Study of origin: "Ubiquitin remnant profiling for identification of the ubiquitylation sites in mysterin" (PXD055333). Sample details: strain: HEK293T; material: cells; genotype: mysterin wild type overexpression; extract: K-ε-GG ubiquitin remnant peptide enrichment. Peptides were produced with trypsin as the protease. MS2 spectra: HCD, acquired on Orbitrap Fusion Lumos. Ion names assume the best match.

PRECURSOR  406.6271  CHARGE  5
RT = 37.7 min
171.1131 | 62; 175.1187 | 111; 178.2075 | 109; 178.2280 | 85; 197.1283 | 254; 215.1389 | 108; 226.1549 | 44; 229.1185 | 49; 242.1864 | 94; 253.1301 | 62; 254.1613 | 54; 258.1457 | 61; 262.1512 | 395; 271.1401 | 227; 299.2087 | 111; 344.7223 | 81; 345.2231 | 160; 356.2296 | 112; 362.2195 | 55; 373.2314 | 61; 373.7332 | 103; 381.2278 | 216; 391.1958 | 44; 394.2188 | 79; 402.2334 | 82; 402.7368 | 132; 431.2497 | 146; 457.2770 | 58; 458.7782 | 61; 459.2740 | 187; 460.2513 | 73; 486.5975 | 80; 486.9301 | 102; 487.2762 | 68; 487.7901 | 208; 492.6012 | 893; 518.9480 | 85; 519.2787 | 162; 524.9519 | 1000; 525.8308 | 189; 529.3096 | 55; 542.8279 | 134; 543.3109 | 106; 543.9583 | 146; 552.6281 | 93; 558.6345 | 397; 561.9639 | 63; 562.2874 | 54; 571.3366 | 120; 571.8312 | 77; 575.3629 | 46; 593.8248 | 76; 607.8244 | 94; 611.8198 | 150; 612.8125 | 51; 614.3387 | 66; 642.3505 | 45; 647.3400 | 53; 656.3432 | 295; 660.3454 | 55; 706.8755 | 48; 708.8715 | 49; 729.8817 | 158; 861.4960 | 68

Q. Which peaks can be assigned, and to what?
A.
ion	m/z
y1 +R	175.1187
y2 +S	262.1512
y3 +E	391.1958
y6 +PAP	656.3432
y11^2	611.8198
y12^3 +R	460.2513
y13^3 +P	492.6012
y14^3 +P	524.9519
y15^3 +T	558.6345
b2 +LK(gg)	356.2296
b3 +T	457.2770
y5-H2O^2	271.1401
y13-NH3^2	729.8817
internal PR	254.1613

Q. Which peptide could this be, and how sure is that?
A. LK(gg)TPPRPQGQRPAPESR
Est. probability: 99%

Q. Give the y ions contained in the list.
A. y1, y2, y3, y6, y11, y12, y13, y14 and y15.

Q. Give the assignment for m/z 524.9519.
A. The signal at m/z 524.9519 is annotated y14^3: the last 14 residues (PPRPQGQRPAPESR), charge 3+.

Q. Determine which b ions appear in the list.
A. b2 and b3.

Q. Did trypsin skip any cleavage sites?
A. No.